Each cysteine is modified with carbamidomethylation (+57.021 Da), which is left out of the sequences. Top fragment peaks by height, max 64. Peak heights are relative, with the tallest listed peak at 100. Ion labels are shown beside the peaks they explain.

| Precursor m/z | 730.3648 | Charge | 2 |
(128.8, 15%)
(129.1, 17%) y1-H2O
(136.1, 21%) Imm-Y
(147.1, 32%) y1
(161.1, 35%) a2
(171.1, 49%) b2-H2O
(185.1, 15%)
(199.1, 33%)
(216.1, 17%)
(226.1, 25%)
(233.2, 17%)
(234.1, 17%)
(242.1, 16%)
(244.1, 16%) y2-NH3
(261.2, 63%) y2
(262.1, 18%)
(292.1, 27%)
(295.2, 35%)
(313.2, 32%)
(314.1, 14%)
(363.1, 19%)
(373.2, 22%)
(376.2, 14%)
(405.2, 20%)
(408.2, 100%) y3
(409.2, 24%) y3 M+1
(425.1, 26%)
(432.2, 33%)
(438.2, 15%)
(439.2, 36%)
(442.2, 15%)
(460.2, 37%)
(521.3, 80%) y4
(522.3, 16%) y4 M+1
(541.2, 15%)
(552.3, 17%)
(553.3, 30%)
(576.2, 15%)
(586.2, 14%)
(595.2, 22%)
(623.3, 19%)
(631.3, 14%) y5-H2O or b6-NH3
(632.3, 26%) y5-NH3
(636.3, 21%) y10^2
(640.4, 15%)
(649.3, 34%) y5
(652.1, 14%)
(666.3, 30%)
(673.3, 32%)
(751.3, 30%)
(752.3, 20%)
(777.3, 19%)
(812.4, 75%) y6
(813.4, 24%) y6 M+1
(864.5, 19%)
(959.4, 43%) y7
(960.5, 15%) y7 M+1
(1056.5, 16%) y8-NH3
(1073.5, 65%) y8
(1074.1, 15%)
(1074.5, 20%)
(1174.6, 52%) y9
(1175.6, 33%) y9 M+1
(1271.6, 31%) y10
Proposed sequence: TSPTNFYQIFNK, secure
Modifications: none
Formula: C68H98N16O20
Calculated monoisotopic mass: 1458.7143 Da
Error: +0.5 ppm
Matched intensity: 51%
Cleavages seen: 10 of 11
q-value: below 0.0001
Organism: Trichodesmium erythraeum
Order not shown by the fragments: T1-S2

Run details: The sample is from Trichodesmium erythraeum IMS101. Recorded for this sample: strain: IMS101. Enzyme: trypsin. Acquisition instrument: Orbitrap Fusion. Fragment masses are of low resolution, good to about 0.5 m/z.